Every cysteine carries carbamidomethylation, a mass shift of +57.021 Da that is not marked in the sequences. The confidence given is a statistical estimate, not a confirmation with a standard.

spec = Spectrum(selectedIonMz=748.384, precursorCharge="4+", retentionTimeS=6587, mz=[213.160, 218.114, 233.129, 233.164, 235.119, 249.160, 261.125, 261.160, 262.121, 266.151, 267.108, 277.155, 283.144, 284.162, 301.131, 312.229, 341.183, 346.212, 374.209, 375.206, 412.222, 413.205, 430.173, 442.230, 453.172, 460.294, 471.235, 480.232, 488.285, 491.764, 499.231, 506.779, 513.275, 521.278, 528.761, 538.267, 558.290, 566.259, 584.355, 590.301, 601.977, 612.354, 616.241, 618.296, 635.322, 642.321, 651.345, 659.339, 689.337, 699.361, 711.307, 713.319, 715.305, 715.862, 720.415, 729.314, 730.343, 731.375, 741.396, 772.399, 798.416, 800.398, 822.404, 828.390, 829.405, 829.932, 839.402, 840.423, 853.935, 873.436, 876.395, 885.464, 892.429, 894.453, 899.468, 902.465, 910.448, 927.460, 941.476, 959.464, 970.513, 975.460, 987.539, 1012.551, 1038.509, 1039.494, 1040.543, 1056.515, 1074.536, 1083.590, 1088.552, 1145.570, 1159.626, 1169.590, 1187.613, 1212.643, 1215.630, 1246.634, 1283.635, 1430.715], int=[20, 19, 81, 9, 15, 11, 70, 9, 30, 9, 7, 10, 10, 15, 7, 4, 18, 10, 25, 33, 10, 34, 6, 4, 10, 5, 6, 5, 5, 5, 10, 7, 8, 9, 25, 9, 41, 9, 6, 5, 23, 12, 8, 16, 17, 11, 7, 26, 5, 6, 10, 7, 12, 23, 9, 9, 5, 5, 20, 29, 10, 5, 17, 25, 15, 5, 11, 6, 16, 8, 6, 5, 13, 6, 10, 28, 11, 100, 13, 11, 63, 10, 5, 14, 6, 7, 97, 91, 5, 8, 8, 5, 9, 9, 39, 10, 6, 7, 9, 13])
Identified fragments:
  927.460 b8
  1040.543 b9
  1056.515 y9
  233.129 PY-CO internal
  261.125 PY internal
  558.290 y5
  1187.613 b10
  375.206 LFN internal
  262.121 FN internal
  772.399 y13^2
  902.465 y15^2
  659.339 y6
  374.209 PYL internal
  528.761 y9^2
  715.862 y12^2
  601.977 y15^3
  741.396 b6
  213.160 b2
  218.114 y2
  341.183 PDK internal
  822.404 y7
  635.322 PYLFN internal
  853.935 y14^2
  235.119 PH internal
  1012.551 a9
  1430.715 y12
  612.354 b5
  959.464 y8
  642.321 y11^2
  249.160 YL-CO internal
  346.212 y3
  899.468 a8
  499.231 PHYT internal
  277.155 YL internal
  412.222 PDKA internal
  453.172 HEGE internal
  798.416 b7
  711.307 PHYTPD internal
  1283.635 y11
  538.267 YLFN internal
  1159.626 a10
  233.164 LF-CO internal
  261.160 LF internal
  521.278 LFPY internal
  1169.590 y10
  1088.552 y18-NH3^2
  301.131 YH internal
  267.108 HE internal
  1039.494 y9-NH3
  430.173 YHE internal
  1038.509 y9-H2O
  584.355 a5
  471.235 y8-H2O^2
  480.232 y8^2
  488.285 LFNI internal
  312.229 b3
  442.230 TPDK internal
First choice: VLVYHEGELFPYLFNIPHYTPDKAQ
How sure: 0.99
Modified residues: none
Molecular formula: C144H204N32O38
Bond coverage: 20 of 24
Observed mass: 2989.507 Da
Specificity: one end was not made by the enzyme

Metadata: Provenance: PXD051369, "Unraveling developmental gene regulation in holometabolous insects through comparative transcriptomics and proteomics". Sampled organism(s): Bombyx mori. Sample conditions: material: whole animal; time: pupa, day 3 post-pupation; stage: pupa. Digestion enzyme: trypsin. Fragmentation was carried out by HCD, with Orbitrap Exploris 480 as the instrument.